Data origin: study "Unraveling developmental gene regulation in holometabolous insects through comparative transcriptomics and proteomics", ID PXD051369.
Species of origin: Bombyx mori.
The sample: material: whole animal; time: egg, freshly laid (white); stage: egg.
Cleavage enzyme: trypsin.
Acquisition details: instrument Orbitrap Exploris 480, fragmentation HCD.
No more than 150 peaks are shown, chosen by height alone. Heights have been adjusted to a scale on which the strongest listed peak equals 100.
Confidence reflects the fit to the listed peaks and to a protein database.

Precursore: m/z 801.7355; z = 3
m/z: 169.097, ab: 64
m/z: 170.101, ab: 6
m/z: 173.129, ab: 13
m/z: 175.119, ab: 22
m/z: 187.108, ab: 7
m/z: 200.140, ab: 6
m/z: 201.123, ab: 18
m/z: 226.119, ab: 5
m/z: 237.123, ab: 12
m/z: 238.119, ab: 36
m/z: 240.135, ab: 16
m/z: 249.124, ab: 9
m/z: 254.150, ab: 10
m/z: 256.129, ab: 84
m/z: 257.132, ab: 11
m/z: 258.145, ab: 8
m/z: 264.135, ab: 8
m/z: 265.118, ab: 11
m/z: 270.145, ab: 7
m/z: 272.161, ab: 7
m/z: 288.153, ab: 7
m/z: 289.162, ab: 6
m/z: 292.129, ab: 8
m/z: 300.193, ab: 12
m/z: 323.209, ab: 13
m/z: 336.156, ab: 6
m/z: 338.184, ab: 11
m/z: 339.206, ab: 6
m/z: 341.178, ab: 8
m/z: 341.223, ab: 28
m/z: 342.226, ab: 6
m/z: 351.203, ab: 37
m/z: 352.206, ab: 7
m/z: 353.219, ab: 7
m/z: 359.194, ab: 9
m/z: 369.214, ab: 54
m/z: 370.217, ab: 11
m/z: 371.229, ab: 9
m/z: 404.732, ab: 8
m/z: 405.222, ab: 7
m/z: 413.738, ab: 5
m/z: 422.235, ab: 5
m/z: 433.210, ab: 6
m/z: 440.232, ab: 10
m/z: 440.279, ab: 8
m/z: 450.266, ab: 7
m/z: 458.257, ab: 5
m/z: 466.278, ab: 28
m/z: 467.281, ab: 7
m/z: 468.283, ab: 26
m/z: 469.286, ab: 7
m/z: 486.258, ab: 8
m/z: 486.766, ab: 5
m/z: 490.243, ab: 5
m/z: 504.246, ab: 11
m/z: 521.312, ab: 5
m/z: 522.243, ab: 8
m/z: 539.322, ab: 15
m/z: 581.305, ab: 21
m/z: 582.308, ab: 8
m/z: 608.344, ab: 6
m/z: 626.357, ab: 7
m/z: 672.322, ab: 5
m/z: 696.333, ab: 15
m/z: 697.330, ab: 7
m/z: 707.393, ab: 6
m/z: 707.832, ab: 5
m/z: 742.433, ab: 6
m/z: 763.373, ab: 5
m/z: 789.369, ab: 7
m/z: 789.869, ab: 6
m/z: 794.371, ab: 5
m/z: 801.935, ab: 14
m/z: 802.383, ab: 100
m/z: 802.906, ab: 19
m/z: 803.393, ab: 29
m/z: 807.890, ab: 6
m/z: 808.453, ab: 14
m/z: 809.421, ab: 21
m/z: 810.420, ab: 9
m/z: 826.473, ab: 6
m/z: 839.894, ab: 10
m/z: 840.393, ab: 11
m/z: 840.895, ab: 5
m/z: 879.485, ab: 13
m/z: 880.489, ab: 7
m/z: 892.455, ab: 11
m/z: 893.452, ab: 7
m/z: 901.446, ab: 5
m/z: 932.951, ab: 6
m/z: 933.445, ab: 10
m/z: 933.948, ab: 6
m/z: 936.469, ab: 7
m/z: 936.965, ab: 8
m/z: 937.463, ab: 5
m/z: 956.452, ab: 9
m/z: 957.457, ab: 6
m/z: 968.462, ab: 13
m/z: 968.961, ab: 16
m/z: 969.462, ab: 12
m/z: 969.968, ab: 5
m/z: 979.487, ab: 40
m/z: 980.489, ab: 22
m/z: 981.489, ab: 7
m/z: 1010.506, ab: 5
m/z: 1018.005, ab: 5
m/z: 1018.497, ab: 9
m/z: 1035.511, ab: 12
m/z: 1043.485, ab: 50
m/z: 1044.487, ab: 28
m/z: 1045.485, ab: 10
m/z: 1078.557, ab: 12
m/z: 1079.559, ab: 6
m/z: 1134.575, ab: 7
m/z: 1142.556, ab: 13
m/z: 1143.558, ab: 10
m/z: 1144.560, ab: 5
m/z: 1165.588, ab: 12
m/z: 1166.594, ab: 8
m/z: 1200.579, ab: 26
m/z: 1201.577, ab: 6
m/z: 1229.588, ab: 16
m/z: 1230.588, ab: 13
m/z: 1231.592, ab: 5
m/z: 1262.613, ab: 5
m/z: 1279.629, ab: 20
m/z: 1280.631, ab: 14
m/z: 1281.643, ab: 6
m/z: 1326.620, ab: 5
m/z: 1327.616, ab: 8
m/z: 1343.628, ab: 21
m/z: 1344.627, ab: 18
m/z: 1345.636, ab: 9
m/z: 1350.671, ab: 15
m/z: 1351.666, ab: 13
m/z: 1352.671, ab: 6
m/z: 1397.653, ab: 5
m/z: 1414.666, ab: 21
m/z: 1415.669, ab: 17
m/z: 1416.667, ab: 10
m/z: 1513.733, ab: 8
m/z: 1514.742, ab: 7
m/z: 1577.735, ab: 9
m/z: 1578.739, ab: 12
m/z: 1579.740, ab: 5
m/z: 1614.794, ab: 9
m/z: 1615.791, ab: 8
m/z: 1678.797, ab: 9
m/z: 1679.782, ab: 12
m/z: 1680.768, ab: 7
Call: PASLVASVTYANSVSM[Oxidation]LDDKYR (prob. 99%)
PTMs: oxidation on M16
Molecular formula: C104H167N27O36S
Cleavages seen: 20 of 21
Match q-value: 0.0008
Source protein: Apolipophorin protein (I, G1UIS8)
Position in protein: 1651-1672
Organism: Bombyx mori
Residues the ladder does not order: P1-A2
Matched peaks:
b2 169.097
b2 iso1 170.101
internal SL-28 173.129
y1 175.119
internal SV 187.108
internal SL 201.123
internal TY-28 237.123
b3-18 238.119
internal VAS-18 240.135
internal ASL-18 254.150
b3 256.129
b3 iso1 257.132
internal VAS 258.145
internal TY 265.118
internal ASL 272.161
internal SLV 300.193
internal TYA 336.156
y2 338.184
b4-18 351.203
b4-18 iso1 352.206
internal ASVT 359.194
b4 369.214
b4 iso1 370.217
internal ASLV 371.229
y3 466.278
y3 iso1 467.281
b5 468.283
b5 iso1 469.286
y8-64^2 490.243
b6-18 521.312
y8^2 522.243
b6 539.322
y4 581.305
y4 iso1 582.308
b7-18 608.344
b7 626.357
y11^2 672.322
y5 696.333
y5 iso1 697.330
y12^2 707.832
y13^2 789.369
y13^2 iso1 789.869
y14-64^2 807.890
b9-18 808.453
y6 809.421
y6 iso1 810.420
b9 826.473
y14^2 839.894
y14^2 iso1 840.393
y14^2 iso2 840.895
y7-64 892.455
y7-64 iso1 893.452
y16^2 932.951
y16^2 iso1 933.445
y16^2 iso2 933.948
y17-64^2 936.469
y17-64^2 iso1 936.965
y17-64^2 iso2 937.463
y7 956.452
y7 iso1 957.457
y17^2 968.462
y17^2 iso1 968.961
y17^2 iso2 969.462
y17^2 iso3 969.968
y8-64 979.487
y8-64 iso1 980.489
y8-64 iso2 981.489
y18^2 1018.005
y8 1043.485
y8 iso1 1044.487
y8 iso2 1045.485
y9-64 1078.557
y9-64 iso1 1079.559
y9 1142.556
y9 iso1 1143.558
y9 iso2 1144.560
y10-64 1165.588
y10-64 iso1 1166.594
y10 1229.588
y10 iso1 1230.588
y10 iso2 1231.592
y11-64 1279.629
y11-64 iso1 1280.631
y11-64 iso2 1281.643
y11 1343.628
y11 iso1 1344.627
y11 iso2 1345.636
y12-64 1350.671
y12-64 iso1 1351.666
y12-64 iso2 1352.671
y12-17 1397.653
y12 1414.666
y12 iso1 1415.669
y12 iso2 1416.667
y13-64 1513.733
y13-64 iso1 1514.742
y13 1577.735
y13 iso1 1578.739
y13 iso2 1579.740